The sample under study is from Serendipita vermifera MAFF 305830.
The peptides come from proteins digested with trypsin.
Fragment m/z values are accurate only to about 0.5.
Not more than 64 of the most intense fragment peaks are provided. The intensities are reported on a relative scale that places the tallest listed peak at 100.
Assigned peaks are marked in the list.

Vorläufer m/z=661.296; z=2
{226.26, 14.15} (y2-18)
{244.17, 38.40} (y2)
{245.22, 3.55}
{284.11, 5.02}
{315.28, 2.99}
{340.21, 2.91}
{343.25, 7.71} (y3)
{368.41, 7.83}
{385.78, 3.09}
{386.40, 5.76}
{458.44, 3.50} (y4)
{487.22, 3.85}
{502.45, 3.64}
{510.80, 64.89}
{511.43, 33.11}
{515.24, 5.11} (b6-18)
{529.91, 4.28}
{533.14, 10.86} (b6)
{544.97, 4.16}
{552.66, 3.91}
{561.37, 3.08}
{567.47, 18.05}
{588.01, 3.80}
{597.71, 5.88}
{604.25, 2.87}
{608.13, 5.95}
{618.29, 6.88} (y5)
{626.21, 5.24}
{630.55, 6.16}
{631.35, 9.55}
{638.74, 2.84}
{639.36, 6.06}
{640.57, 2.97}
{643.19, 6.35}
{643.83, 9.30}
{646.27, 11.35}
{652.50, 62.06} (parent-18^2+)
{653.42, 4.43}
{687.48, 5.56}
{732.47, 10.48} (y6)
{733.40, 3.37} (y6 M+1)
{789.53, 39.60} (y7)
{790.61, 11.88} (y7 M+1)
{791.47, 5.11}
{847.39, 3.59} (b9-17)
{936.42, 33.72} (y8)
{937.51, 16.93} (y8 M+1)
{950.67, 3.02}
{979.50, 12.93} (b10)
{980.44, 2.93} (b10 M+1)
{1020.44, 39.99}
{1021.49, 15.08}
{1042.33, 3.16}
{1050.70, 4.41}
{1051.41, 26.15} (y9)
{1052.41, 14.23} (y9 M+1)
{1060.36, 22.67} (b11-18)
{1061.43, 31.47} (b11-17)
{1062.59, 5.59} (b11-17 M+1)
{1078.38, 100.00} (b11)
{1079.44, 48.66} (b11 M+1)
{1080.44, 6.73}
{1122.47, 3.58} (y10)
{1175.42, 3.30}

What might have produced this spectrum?
AGAADFGNC(+57.02)DVPK
Match confidence: almost certain, 99%

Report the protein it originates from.
Uncharacterized protein (M408DRAFT_332880, A0A0C2W4E4), residues 219 to 231.

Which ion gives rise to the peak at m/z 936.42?
Assignment for m/z 936.42: y8, i.e. the last 8 residues (FGNCDVPK), charge 1+.